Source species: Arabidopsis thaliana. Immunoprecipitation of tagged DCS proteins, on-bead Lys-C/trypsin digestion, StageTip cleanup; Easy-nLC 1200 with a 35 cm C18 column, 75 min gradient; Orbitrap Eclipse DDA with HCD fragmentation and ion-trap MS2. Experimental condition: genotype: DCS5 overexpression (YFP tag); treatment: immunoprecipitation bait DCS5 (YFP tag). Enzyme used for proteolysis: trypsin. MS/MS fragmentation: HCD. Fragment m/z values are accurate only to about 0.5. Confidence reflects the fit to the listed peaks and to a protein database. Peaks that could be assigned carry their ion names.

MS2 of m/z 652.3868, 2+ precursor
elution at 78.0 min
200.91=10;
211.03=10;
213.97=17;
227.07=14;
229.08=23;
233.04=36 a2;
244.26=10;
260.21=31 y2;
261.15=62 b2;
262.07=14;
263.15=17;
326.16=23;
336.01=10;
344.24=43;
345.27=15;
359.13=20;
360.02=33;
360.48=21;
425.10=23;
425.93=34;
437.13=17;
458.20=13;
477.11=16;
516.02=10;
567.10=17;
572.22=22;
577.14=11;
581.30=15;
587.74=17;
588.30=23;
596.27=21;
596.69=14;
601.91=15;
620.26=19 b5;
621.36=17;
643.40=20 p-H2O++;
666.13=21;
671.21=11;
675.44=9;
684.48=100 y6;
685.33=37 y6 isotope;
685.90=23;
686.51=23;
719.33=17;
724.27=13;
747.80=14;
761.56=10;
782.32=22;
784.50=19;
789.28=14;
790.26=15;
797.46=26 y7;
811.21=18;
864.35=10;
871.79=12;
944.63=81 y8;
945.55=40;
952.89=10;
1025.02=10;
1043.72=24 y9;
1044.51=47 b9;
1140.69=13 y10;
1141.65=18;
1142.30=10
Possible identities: {"YPVFIPEVVKL": "99%"}
Chemical formula: C66H102N12O15
Bond coverage: 6 of 10
Neutral mass: 1302.759 Da